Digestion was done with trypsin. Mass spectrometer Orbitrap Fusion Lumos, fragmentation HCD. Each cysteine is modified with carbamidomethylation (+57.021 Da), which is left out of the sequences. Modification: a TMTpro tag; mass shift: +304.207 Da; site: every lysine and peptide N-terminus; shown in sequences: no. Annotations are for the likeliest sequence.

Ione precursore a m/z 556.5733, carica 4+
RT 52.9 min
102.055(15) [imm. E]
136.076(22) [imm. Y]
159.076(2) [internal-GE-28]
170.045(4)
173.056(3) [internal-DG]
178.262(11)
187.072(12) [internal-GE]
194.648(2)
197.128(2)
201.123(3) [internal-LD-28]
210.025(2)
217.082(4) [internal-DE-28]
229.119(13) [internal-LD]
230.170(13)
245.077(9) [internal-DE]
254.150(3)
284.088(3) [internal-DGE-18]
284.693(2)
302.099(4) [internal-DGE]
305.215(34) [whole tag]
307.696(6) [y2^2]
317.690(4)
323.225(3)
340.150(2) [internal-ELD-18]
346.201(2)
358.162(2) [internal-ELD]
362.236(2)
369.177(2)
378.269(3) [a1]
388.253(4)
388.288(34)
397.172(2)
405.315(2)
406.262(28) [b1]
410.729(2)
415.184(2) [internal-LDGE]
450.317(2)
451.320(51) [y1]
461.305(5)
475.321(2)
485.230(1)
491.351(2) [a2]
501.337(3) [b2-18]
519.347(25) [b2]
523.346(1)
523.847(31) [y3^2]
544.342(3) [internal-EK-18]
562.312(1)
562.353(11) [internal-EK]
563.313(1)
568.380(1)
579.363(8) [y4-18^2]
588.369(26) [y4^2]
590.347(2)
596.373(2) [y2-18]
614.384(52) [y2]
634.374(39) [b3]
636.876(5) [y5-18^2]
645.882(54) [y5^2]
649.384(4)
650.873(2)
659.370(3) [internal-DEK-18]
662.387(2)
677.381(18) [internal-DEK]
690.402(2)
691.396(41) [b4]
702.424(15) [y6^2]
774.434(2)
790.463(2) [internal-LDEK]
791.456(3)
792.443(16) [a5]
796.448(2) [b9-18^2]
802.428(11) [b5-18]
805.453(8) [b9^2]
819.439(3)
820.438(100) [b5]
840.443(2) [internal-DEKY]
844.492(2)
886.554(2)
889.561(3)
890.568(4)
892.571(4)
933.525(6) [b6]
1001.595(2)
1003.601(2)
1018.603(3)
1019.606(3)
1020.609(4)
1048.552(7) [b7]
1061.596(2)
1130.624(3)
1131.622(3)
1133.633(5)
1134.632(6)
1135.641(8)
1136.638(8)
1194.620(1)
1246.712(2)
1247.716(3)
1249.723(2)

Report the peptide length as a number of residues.
It contains 11 residues.

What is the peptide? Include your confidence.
{"TLDGELDEKYK": "high"}

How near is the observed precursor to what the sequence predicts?
The m/z calculates to 556.5727, so the error is +1.1 ppm.

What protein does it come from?
Laminin subunit beta-1 (Lamb1, P02469), residues 1689 to 1699.

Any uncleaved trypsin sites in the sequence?
Yes: after K9 (1 in all).